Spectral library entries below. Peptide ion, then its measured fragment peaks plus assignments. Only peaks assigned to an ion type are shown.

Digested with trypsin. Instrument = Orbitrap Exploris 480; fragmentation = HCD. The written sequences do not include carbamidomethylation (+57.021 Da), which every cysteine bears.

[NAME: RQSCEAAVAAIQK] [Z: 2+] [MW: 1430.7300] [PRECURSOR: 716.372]
         m/z         相対強度           帰属
     101.071           18   Q immonium
     129.102           36       y1-H2O
     130.086           14       y1-NH3
     147.113           34           y1
     157.134            3    int AI-CO
     185.128            4       int AI
     242.150           13       int IQ
     256.164            3      int AAI
     258.144           48       y2-NH3
     275.171           52           y2
     313.185            5      int AIQ
     388.255           26           y3
     402.177           17        b7 2+
     443.202            3    b8-NH3 2+
     451.711           55        b8 2+
     459.291           15           y4
     478.717            3    b9-NH3 2+
     487.230           82        b9 2+
     522.748           33       b10 2+
     530.330           16           y5
     579.289            6       b11 2+
     629.394            5           y6
     661.266            6           b5
     707.370           18 parent-H2O 2+
     707.862           59 parent-NH3 2+
     732.312            6           b6
     771.472            3           y8
     803.347           28           b7
     902.415           38           b8
     945.454            5           a9
     973.451           37           b9
    1016.494           10          a10
    1044.489          100          b10
    1129.576           35      y11-H2O
    1157.573           99          b11
    1257.637            6      y12-H2O
    1275.645            3          y12
    1285.634           37          b12
Match probability: 99%